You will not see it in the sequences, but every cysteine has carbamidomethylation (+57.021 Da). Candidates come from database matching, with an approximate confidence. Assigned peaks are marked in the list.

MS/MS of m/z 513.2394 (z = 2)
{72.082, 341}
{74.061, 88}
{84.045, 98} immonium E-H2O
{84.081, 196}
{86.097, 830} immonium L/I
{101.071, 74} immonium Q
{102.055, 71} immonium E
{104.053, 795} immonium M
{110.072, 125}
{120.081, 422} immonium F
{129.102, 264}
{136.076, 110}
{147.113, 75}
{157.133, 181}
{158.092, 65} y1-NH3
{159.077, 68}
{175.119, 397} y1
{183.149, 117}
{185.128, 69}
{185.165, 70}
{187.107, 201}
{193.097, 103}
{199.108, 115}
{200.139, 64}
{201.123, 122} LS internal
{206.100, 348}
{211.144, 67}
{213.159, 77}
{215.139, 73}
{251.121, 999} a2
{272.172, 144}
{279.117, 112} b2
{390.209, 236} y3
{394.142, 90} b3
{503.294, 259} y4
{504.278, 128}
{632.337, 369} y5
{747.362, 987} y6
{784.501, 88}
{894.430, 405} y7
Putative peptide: MFDELSQR
Probability: 0.99
Modified residues: none | Share of listed intensity explained: 67% | Bonds covered: 6 of 7 | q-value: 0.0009

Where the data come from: Recorded for this sample: organism: Synechococcus; treatment: cyanophage infection. Proteins were subjected to digestion with trypsin. Fragmentation was carried out by HCD, with Q Exactive as the instrument.